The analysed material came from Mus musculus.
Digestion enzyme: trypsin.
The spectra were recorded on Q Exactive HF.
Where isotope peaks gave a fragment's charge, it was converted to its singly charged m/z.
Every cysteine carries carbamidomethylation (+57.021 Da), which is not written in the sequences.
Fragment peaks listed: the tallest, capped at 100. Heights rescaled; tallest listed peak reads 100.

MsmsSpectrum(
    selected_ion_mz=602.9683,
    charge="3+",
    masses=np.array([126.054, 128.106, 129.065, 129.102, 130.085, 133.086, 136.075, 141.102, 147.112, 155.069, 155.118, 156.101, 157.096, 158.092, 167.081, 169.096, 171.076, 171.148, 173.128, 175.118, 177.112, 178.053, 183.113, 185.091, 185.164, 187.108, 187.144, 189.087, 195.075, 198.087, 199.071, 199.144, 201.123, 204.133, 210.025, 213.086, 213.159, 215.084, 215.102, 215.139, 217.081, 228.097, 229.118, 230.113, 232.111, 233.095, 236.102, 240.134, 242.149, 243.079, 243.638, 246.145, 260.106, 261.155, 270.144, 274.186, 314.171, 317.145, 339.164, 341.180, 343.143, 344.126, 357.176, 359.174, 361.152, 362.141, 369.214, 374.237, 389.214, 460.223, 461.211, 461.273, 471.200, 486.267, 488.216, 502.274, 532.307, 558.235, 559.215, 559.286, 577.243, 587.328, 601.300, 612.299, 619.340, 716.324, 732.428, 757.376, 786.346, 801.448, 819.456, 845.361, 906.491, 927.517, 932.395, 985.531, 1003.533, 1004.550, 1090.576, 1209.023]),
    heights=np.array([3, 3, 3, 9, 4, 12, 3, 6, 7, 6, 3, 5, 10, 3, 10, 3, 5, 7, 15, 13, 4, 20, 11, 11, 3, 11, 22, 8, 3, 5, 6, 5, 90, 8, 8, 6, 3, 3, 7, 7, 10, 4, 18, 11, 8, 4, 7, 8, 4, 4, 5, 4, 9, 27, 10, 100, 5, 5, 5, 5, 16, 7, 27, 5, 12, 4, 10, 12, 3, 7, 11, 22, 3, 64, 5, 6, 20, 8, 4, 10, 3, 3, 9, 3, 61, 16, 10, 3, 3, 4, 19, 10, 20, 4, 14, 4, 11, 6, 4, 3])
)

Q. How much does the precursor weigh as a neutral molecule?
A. First m/z − 1.00728, then × 3: 1805.883 Da.

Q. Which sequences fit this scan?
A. DIQMTQSPSSLSASLGGK
Estimated confidence: very high, 99%

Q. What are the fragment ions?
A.
a2	201.123
y7	619.340
y3	261.155
b3	357.176
y5	461.273
y10	906.491
y6	532.307
y9	819.456
b2	229.118
QMT-H2O internal	343.143
QMT internal	361.152
y4	374.237
y2-NH3	187.108
y11	1003.533
y8	732.428
y13-NH3^2	601.300
y1-H2O	129.102
y2	204.133
a4	460.223
y1	147.112
y11^2	502.274
b3-H2O	339.164
b4	488.216
TQS internal	317.145
y12	1090.576
y1-NH3	130.085
y9-H2O	801.448
y11-H2O	985.531
b7-H2O	786.346

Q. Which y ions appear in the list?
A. y1, y2, y3, y4, y5, y6, y7, y8, y9, y10, y11 and y12.